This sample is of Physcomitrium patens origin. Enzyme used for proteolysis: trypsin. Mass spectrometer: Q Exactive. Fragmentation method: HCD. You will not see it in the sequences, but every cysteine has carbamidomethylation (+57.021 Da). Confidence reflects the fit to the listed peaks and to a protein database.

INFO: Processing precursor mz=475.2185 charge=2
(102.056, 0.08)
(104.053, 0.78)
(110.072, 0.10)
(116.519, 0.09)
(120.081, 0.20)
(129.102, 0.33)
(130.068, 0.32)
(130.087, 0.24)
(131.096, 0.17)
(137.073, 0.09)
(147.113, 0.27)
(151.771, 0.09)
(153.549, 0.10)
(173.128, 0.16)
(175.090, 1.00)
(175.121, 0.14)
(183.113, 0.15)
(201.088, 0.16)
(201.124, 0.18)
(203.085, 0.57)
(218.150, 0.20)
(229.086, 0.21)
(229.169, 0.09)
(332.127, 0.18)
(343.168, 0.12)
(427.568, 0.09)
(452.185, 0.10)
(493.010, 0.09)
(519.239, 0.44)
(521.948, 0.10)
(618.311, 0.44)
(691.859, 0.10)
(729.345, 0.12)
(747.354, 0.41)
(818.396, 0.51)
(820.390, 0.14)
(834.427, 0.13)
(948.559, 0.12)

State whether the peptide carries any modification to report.
No, none to report.

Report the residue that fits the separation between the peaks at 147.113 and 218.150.
With a residue mass of 71.037, alanine (A) matches the gap of 71.037.

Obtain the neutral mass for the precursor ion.
From (m/z − 1.00728) × 2 we get 948.422 Da.

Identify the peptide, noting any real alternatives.
#1 MAEVGDEAK - confident, 99%

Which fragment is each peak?
y1 (147.11) | y2 (218.15) | y5 (519.24) | y6 (618.31) | y7 (747.35) | y8 (818.40) | b2 (203.09) | b3 (332.13) | y1-H2O (129.10) | y1-NH3 (130.09) | y2-NH3 (201.12) | y7-H2O (729.35) | a2 (175.09) | int AE (201.09) | immonium E (102.06) | immonium M (104.05)

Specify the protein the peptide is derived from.
Uncharacterized protein (LOC112284738, A0A2K1KBS1), residues 154 to 162.

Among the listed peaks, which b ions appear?
b2 and b3.